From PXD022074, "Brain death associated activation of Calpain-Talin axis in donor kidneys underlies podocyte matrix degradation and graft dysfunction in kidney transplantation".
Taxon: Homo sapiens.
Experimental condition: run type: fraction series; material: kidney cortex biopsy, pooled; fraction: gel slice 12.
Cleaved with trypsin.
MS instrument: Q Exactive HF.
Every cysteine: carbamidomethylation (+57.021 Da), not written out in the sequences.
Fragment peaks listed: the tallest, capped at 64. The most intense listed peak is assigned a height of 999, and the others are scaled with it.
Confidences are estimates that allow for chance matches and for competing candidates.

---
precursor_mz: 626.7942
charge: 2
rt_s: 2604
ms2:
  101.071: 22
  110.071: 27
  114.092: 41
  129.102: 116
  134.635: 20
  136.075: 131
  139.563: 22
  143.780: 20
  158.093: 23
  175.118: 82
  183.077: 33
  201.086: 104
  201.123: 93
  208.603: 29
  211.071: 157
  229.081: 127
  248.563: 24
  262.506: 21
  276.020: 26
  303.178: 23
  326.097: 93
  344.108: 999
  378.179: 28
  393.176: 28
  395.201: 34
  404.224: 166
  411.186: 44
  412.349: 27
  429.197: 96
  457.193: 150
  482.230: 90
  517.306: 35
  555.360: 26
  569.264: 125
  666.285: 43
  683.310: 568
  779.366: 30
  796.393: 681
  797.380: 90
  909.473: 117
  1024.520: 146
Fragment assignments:
175.12  y1 +R
395.20  y3 +GY
482.23  y4 +S
569.26  y5 +S
683.31  y6 +N
796.39  y7 +I
909.47  y8 +I
1024.52  y9 +D
229.08  b2 +(ac)-AD
344.11  b3 +D
457.19  b4 +I
158.09  y1-NH3
378.18  y3-NH3
666.29  y6-NH3
779.37  y7-NH3
211.07  b2-H2O
326.10  b3-H2O
201.09  a2
429.20  a4
136.08  imm Y
Peptide call: (ac)-ADDIINSSGYR
Confidence: fairly confident
Lower-ranked matches: none close
Elemental formula: C52H81N15O21
Calculated monoisotopic mass: 1251.5731 Da
Matched intensity: 80%
Measured neutral mass: 1251.574 Da